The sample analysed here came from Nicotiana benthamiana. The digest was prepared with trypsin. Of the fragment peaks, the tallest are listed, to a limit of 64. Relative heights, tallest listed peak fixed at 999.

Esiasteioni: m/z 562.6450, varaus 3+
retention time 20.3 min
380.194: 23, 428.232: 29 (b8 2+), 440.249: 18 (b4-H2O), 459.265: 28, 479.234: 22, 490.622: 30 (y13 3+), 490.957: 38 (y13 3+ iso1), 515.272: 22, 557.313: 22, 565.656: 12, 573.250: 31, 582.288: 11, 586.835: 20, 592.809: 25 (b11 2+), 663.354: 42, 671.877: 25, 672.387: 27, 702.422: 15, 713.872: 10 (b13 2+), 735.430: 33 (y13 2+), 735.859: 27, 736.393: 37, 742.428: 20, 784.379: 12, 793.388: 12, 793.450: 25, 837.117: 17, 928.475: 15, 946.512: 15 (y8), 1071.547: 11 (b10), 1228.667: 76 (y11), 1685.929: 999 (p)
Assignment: TDKLGPKDESLEILK (prob. 90%)
Bond coverage: 7 of 14
Stretches of unproven order: T1-D2, K3-L4, G5-K7, E9-S10, E12-I13, L14-K15